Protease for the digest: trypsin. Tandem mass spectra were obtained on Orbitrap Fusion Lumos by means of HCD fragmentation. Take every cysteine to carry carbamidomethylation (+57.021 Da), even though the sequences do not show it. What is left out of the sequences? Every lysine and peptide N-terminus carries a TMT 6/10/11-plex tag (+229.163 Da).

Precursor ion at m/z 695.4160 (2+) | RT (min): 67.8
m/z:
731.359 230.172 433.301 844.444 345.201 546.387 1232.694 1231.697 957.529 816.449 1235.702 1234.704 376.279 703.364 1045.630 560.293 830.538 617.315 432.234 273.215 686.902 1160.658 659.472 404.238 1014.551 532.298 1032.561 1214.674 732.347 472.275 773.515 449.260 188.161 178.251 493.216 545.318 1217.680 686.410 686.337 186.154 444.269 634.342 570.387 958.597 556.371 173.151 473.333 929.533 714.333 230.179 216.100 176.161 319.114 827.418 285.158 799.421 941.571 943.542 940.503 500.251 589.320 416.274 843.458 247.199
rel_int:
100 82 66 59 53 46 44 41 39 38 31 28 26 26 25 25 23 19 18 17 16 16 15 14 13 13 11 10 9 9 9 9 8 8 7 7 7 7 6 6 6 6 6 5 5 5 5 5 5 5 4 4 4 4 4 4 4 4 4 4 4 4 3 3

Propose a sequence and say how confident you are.
  DSQGNIIGK - 0.99

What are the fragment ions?
m/z 216.10: int. SQ
m/z 230.17: intact tag
m/z 285.16: int. GNI
m/z 345.20: b1
m/z 376.28: y1
m/z 404.24: a2
m/z 416.27: y2-17
m/z 432.23: b2
m/z 433.30: y2
m/z 532.30: a3
m/z 546.39: y3
m/z 560.29: b3
m/z 589.32: a4
m/z 617.32: b4
m/z 659.47: y4
m/z 686.41: parent-18^2
m/z 686.90: parent-17^2
m/z 703.36: a5
m/z 714.33: b5-17
m/z 731.36: b5
m/z 773.52: y5
m/z 816.45: a6
m/z 827.42: b6-17
m/z 830.54: y6
m/z 844.44: b6
m/z 929.53: a7
m/z 940.50: b7-17
m/z 941.57: y7-17
m/z 957.53: b7
m/z 958.60: y7
m/z 1014.55: b8
m/z 1045.63: y8